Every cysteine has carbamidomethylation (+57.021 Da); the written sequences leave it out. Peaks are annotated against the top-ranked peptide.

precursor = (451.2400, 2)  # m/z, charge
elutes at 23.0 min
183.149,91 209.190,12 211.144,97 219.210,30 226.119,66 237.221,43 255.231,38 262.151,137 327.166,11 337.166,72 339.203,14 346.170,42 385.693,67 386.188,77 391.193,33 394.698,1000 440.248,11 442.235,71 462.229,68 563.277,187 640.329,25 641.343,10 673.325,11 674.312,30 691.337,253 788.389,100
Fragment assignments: 183.149 is a2; 211.144 is b2; 226.119 is internal-PQ; 262.151 is y2; 327.166 is internal-PQT; 337.166 is y6-H2O++; 339.203 is b3; 346.170 is y6++; 385.693 is y7-H2O++; 386.188 is y7-NH3++; 391.193 is y3; 394.698 is y7++; 440.248 is b4; 442.235 is precursor-H2O++; 462.229 is y4; 563.277 is y5; 640.329 is b6; 673.325 is y6-H2O; 674.312 is y6-NH3; 691.337 is y6; 788.389 is y7
Interpretation: LPQTAESR
How sure: secure, 99%
PTMs: none | Formula: C37H64N12O14 | Error: -1.2 ppm | Bond coverage: 6 of 7 | Protein: Uncharacterized protein C19orf44 (C19orf44, Q9H6X5) | Organism: Homo sapiens

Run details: Origin (species): Homo sapiens. The fragments were produced by HCD.